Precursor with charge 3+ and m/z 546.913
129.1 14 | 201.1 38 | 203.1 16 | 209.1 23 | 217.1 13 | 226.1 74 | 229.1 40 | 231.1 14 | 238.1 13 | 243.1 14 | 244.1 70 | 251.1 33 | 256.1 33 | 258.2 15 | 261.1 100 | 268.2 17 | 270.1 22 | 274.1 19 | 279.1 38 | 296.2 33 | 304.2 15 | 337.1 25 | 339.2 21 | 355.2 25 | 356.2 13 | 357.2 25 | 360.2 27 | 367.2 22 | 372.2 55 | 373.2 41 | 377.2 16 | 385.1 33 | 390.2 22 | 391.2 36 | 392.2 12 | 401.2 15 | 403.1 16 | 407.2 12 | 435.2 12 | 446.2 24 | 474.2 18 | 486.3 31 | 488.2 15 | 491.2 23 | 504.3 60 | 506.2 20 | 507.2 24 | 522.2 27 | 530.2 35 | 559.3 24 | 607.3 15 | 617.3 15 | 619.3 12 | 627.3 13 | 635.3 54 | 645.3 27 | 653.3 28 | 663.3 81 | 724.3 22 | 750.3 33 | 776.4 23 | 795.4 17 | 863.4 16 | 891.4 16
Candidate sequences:
  IDQM[+15.9949]MLDLDGTENK [90%]
  IDQMM[+15.9949]LDLDGTENK [10%]
Mods: oxidation on M4; Formula: C66H111N17O27S2; Calculated monoisotopic mass: 1637.7277 Da; Bonds covered: 10 of 13; Species: Sparus aurata; Residues the ladder does not order: I1-D2, D9-G10, N13-K14
Annotation for the leading candidate: [(129.1, "y1-H2O"), (201.1, "a2"), (229.1, "b2"), (243.1, "y2-H2O"), (261.1, "y2"), (339.2, "b3-H2O"), (357.2, "b3"), (390.2, "y3"), (446.2, "y8^2+"), (474.2, "y4-NH3"), (491.2, "y4"), (504.3, "b4"), (635.3, "b5"), (645.3, "y6-H2O"), (663.3, "y6"), (776.4, "y7"), (863.4, "b7"), (891.4, "y8")]

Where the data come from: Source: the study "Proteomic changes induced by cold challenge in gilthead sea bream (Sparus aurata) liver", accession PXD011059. Sample origin: Sparus aurata. Enzyme: trypsin. Mass spectrometer used: Q-Tof Ultima. Fragment m/z values are accurate only to about 0.5.